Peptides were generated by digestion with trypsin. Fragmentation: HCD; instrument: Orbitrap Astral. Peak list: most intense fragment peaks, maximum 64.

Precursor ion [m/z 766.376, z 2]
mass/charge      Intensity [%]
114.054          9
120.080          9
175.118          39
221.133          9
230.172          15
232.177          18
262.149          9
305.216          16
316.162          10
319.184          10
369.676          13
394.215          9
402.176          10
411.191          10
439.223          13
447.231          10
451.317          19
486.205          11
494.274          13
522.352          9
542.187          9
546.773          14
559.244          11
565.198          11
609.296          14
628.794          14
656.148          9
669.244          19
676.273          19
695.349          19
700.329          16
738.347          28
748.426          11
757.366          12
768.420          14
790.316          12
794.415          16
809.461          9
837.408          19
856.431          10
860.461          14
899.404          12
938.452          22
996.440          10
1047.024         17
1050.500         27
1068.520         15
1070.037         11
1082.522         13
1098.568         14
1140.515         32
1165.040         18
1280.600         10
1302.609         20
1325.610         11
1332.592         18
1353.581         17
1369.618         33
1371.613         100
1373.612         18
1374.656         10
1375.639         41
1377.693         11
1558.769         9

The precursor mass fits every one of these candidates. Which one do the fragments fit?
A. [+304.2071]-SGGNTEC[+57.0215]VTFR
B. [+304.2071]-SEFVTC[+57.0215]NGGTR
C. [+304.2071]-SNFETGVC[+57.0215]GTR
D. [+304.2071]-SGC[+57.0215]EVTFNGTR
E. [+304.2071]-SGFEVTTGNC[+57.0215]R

D
Matched b and y ions by option: 2 for A, 2 for B, 2 for C, 9 for D and 2 for E.

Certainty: confident, 99%
Explained peaks: 175.12 is y1 | 1140.52 is y10 | 738.35 is b4 | 938.45 is b6 | 695.35 is y6 | 837.41 is b5 | 305.22 is whole tag | 794.42 is y7 | 609.30 is b3 | 757.37 is precursor-18^2 | 316.16 is y3-17 | 447.23 is y4 | 120.08 is F immonium